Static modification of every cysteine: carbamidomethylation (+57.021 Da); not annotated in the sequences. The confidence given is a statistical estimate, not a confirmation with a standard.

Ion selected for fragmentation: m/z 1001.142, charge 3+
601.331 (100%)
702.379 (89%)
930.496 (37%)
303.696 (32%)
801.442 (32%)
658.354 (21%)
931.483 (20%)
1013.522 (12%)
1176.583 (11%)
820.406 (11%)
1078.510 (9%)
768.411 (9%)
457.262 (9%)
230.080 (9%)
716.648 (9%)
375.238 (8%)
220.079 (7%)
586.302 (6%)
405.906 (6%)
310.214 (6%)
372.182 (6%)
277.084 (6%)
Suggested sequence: ILTLEESLEFLNDDEYM[+15.9949]EVTPESIR
Conf.: toss-up
Other candidates: -
Peak identities:
m/z 375.238: y3
m/z 601.331: y5
m/z 702.379: y6
m/z 801.442: y7
m/z 930.496: y8
m/z 1013.522: y9-CH4SO
m/z 310.214: b3-H2O
m/z 768.411: b7-H2O
m/z 277.084: internal-M[+15.9949]E

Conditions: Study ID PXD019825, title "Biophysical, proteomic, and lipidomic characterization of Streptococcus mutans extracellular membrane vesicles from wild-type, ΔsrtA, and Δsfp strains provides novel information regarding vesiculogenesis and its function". The sample was taken from Streptococcus mutans serotype C. Sample conditions: material: cytoplasmic membrane; medium: Terleckyj defined medium; genotype: srtA deletion. Enzyme used for proteolysis: trypsin. The data come from Q Exactive HF.